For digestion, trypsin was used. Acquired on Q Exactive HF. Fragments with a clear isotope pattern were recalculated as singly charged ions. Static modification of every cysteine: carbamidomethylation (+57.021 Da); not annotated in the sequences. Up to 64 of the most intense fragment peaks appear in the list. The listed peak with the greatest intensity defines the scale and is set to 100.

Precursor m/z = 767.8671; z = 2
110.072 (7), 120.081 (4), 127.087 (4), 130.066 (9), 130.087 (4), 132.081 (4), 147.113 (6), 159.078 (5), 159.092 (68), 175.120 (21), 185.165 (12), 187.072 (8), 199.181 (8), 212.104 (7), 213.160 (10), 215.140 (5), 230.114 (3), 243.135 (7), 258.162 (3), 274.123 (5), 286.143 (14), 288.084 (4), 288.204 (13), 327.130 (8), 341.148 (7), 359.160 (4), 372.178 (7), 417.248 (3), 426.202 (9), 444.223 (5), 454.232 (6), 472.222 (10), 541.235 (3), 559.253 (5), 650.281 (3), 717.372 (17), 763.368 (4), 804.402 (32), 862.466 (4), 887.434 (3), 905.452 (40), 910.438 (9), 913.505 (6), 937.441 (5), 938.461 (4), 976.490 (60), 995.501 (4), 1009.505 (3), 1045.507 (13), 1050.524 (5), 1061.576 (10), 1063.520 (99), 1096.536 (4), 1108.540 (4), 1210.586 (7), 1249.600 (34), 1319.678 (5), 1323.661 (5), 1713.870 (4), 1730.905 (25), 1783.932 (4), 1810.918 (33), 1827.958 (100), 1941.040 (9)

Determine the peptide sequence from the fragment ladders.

Neutral mass 1533.720 Da (precursor m/z 767.8671, 2+).

y series, C-terminal residue first, counted from water plus a proton (19.018):
y1 175.120: +156.102 = R
y2 288.204: +113.084 = L/I
y3 417.248: +129.044 = E
y5 717.372: +300.124 = tentatively H + Y, or N + W, order unknown
y6 804.402: +87.030 = S
y7 905.452: +101.050 = T
y8 976.490: +71.038 = A
y9 1063.520: +87.030 = S
y10 1249.600: +186.080 = W
From the final y ion to the full peptide (MH+): 285.13 = tentatively E + R, order unknown

b series | from N-terminus | start H+ (1.007):
b? 187.072: +186.065 = tentatively W, or A + D, or E + G, order unknown
b? 286.143: +99.071 = V
b? 472.222: +186.079 = W
b? 559.253: +87.031 = S

Reading, N- to C-terminus: (186.065 Da)VWSATS(300.124 Da)ELR (unresolved stretches are given as masses). L = Leu or Ile.

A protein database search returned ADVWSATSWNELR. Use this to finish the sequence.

186.065 Da is AD, whose residues add up to 186.064.
300.124 Da is WN, whose residues add up to 300.122.
Its calculated mass is 1533.721 Da, and the precursor gives 1533.720.

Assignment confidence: 0.99
Identified fragments:
* 159.078 = a2
* 159.092 = imm(W)
* 175.120 = y1
* 187.072 = b2
* 215.140 = int EL-CO
* 243.135 = int EL
* 286.143 = b3
* 288.204 = y2
* 417.248 = y3
* 444.223 = y7-H2O 2+
* 472.222 = b4
* 559.253 = b5
* 717.372 = y5
* 804.402 = y6
* 887.434 = y7-H2O
* 905.452 = y7
* 976.490 = y8
* 1045.507 = y9-H2O
* 1063.520 = y9
* 1249.600 = y10